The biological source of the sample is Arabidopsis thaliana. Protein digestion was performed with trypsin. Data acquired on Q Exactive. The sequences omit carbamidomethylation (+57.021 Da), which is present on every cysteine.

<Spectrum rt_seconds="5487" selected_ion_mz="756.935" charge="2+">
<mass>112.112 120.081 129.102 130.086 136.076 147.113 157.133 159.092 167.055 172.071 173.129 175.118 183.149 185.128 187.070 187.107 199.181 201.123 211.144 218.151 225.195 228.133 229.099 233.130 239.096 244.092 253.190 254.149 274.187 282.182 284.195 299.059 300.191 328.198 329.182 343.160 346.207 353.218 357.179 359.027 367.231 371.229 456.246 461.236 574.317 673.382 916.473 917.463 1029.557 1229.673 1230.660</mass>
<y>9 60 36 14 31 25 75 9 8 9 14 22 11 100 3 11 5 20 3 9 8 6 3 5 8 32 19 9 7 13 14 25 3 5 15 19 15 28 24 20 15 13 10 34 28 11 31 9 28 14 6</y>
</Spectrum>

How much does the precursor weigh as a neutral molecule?
In daltons, 1511.855, from (m/z − 1.00728) × 2.

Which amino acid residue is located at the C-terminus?
Lysine, K.

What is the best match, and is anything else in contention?
ALVSLINEVLDQAK
Estimated probability: 0.99
Alternative assignments: none found

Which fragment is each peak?
y1-H2O at 129.102; y1-NH3 at 130.086; y1 at 147.113; a2 at 157.133; b2 at 185.128; VS internal at 187.107; y2-NH3 at 201.123; y2 at 218.151; IN internal at 228.133; NE internal at 244.092; LVS-H2O internal at 282.182; b3 at 284.195; LVS internal at 300.191; y3-H2O at 328.198; y3-NH3 at 329.182; NEV internal at 343.160; y3 at 346.207; b4-H2O at 353.218; INE internal at 357.179; b4 at 371.229; INEV internal at 456.246; y4 at 461.236; y5 at 574.317; y6 at 673.382; y8 at 916.473; y9 at 1029.557; y11 at 1229.673

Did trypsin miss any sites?
None.

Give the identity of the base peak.
It is b2 at m/z 185.128: the first 2 residues (AL), charge 1+.

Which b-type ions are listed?
b2, b3 and b4.

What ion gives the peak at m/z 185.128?
That's b2 at m/z 185.128, in other words the first 2 residues (AL), charge 1+.